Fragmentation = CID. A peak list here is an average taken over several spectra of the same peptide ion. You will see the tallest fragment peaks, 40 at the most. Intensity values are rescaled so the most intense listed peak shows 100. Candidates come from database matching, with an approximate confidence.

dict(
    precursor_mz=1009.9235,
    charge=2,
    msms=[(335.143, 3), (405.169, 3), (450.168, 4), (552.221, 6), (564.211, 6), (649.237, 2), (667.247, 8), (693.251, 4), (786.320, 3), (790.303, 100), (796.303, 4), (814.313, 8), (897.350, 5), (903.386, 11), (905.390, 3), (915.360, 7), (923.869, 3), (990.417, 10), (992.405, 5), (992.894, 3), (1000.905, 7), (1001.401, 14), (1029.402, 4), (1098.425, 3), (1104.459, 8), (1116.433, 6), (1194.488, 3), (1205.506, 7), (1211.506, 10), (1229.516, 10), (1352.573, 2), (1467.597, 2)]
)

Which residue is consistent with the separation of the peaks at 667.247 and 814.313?
The separation is 147.066, consistent with phenylalanine (F) at residue mass 147.068.

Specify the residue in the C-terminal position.
Residue: arginine (R).

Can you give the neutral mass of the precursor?
Mass (neutral) 2017.832 Da, computed as (m/z − 1.00728) × 2.

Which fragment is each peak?
335.143 y(2) +C[Carbamidomethyl]R, 450.168 y(3) +D, 564.211 y(4) +N, 693.251 y(5) +E, 790.303 y(6) +P, 903.386 y(7) +L, 990.417 y(8) +S, 1104.459 y(9) +N, 1205.506 y(10) +T, 1352.573 y(11) +F, 1467.597 y(12) +D, 923.869 y(15)^2+ +SYE, 552.221 b(5), 667.247 b(6) +D, 814.313 b(7) +F, 915.360 b(8) +T, 1029.402 b(9) +N, 1116.433 b(10) +S, 1229.516 b(11) +L, 405.169 b(4)-H2O, 649.237 b(6)-H2O, 796.303 b(7)-H2O, 897.350 b(8)-H2O, 1098.425 b(10)-H2O, 1211.506 b(11)-H2O, 786.320 a(7), 1000.905 prec-H2O^2+, 1001.401 prec-NH3^2+

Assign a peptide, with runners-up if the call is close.
ATSYEDFTNSLPENDC[Carbamidomethyl]R
Conf.: 99%